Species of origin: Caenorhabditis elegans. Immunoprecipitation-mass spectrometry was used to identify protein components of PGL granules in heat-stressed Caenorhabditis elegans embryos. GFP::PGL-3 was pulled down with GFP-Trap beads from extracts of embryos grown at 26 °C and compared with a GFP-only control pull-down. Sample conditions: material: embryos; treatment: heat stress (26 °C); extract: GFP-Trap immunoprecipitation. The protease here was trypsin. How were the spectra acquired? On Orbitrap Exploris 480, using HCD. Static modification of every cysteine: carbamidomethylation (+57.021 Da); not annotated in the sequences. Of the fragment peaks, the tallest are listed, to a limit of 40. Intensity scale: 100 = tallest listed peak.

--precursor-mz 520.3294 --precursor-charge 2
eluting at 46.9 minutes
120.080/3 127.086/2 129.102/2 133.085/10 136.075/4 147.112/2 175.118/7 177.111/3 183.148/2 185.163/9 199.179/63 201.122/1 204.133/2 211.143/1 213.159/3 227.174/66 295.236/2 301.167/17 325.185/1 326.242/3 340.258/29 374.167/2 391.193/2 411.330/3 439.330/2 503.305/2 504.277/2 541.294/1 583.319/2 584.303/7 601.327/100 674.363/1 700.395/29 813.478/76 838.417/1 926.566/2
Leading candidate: LILVPLSER 99%
Chemical formula: C48H86N12O13
Monoisotopic mass: 1038.6437 Da
Mass error: +0.5 ppm
Intensity explained: 92%
Cleavages seen: 7 of 8
Precursor neutral mass: 1038.644 Da
Peak identities:
- y1+, 175.12
- int PL-CO, 183.15
- int LV-CO, 185.16
- a2+, 199.18
- int LS, 201.12
- int PL, 211.14
- int LV, 213.16
- b2+, 227.17
- y5++, 301.17
- int ILV, 326.24
- b3+, 340.26
- y3-NH3+, 374.17
- y3+, 391.19
- a4+, 411.33
- b4+, 439.33
- y4+, 504.28
- y5-H2O+, 583.32
- y5-NH3+, 584.30
- y5+, 601.33
- y6+, 700.40
- y7+, 813.48
- y8+, 926.57